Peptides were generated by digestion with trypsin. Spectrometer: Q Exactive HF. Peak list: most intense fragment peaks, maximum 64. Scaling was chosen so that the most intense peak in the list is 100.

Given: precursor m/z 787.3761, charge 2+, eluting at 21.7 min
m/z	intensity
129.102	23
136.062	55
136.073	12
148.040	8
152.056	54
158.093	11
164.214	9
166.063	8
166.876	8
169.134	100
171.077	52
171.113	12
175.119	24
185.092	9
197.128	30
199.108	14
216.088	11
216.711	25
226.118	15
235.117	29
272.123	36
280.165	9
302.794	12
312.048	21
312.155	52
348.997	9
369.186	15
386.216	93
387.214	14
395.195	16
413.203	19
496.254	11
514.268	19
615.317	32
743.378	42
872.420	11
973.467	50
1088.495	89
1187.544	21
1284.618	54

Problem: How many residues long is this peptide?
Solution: Its length is 14 residues.

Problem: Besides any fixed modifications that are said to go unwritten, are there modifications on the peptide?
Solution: The answer is no.

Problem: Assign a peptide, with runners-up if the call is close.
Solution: STTPVDTEQTQPNR
Match confidence: near certain

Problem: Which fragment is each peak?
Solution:
* 169.134 = internal-PV-CO
* 386.216 = y3
* 1088.495 = y9
* 1284.618 = y11
* 171.077 = b2-H2O
* 312.155 = internal-PVD
* 973.467 = y8
* 743.378 = y6
* 272.123 = b3-H2O
* 615.317 = y5
* 197.128 = internal-PV
* 175.119 = y1
* 413.203 = internal-TPVD
* 514.268 = y4
* 369.186 = y3-NH3
* 226.118 = internal-QP
* 199.108 = internal-TP
* 171.113 = internal-TP-CO
* 158.093 = y1-NH3
* 872.420 = y7

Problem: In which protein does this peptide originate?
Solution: Exported protein (PMI0624, B4ESW4, Proteus mirabilis), residues 31 to 44.

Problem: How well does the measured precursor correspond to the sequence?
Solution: The expected m/z is 787.3763, making the error -0.2 ppm.